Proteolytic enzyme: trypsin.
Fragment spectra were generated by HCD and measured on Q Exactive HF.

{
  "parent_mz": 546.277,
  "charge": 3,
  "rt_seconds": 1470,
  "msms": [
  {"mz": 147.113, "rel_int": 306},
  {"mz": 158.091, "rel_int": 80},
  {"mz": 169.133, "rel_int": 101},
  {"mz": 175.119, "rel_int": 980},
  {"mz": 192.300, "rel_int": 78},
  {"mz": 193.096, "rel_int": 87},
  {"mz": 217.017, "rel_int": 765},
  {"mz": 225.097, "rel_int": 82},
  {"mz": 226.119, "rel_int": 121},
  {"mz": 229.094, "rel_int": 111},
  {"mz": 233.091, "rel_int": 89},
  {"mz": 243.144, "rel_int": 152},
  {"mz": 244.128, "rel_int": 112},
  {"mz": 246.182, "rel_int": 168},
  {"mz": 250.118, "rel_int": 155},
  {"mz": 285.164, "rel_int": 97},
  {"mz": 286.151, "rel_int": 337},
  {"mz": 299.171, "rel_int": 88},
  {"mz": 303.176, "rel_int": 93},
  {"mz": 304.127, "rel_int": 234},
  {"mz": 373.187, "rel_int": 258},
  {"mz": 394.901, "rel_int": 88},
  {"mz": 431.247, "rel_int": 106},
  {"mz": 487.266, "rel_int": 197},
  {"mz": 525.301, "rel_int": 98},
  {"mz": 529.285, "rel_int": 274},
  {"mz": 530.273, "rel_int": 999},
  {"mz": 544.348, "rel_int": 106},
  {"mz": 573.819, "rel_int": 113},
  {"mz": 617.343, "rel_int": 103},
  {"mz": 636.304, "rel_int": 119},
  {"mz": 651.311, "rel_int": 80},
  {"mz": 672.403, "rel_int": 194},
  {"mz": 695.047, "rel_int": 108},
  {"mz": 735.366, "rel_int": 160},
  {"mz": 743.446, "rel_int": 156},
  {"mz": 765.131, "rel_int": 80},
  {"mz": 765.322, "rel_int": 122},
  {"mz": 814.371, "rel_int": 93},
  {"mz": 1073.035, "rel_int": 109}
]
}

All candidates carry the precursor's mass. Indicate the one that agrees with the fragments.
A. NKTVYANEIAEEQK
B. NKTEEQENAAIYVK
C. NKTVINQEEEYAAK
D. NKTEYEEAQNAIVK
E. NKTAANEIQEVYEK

Answer: D
Ion types: b and y; matched: 2 for A, 3 for B, 2 for C, 7 for D and 2 for E.

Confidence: high, 99%
Explained peaks:
- 147.113: y1
- 246.182: y2
- 544.348: y5
- 672.403: y6
- 743.446: y7
- 243.144: b2
- 636.304: b5
- 226.119: b2-NH3